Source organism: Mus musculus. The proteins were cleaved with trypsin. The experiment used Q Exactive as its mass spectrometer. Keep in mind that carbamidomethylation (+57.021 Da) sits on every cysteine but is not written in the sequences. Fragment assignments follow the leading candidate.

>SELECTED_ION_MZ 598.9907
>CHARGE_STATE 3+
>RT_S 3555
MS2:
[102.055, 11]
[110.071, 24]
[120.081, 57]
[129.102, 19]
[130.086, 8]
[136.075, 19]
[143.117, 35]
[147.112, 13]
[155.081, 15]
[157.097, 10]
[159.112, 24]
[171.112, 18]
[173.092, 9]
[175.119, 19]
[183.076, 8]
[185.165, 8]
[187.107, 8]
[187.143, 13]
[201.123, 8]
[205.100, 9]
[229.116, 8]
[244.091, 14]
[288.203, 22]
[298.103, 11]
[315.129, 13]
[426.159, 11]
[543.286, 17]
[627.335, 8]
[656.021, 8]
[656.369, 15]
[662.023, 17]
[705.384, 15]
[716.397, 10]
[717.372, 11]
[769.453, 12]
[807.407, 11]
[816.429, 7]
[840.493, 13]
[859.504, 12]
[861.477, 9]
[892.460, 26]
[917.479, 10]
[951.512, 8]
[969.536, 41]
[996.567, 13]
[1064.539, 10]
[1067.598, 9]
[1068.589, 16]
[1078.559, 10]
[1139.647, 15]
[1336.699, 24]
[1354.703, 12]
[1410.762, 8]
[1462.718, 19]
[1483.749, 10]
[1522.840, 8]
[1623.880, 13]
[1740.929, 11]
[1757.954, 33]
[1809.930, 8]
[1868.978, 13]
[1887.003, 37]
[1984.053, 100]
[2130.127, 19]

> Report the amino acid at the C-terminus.
K = lysine.

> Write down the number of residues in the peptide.
17 residues in total.

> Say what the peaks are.
  969.536 y9
  110.071 Imm-H
  129.102 y1-H2O
  543.286 y5
  1068.589 y10
  1139.647 y11
  656.369 y6
  147.112 y1
  315.129 int. ADQ
  840.493 y8
  769.453 y7
  298.103 b3-H2O
  426.159 b4-H2O
  102.055 a1
  173.092 a2
  130.086 y1-NH3
  951.512 y9-H2O
  183.076 b2-H2O

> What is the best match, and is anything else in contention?
* EADQLVAVEALIHASTK, very high

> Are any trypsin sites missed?
It has none.

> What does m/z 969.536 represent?
The peak at m/z 969.536 is y9: the last 9 residues (EALIHASTK), charge 1+.

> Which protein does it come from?
Protein unc-45 homolog B (Unc45b, Q8CGY6), residues 435 to 451.